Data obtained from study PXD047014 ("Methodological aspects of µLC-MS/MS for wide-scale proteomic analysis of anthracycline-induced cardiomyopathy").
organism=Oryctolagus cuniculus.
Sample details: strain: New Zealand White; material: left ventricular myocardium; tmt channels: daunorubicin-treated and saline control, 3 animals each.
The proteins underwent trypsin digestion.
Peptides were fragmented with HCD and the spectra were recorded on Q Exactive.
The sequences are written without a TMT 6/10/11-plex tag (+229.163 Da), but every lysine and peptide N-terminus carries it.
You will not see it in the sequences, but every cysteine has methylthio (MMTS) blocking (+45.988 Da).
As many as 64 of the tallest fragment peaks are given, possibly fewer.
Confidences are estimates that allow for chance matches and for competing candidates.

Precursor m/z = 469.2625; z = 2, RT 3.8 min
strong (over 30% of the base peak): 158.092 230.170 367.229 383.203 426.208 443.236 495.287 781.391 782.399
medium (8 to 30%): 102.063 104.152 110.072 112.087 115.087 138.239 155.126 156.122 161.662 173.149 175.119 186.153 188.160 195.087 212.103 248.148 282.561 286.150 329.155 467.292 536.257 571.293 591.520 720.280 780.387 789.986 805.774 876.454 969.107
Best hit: HQPGGGR [leaning, 65%]
Observed mass: 936.510 Da
Peaks accounted for: 175.12 -> y1, 443.24 -> y5, 571.29 -> y6, 286.15 -> y6(2+), 367.23 -> b1, 495.29 -> b2, 158.09 -> y1-NH3, 329.16 -> y4-NH3, 426.21 -> y5-NH3, 467.29 -> a2, 212.10 -> int. PGG, 110.07 -> immonium H, 112.09 -> immonium R-NH3, 230.17 -> tag ion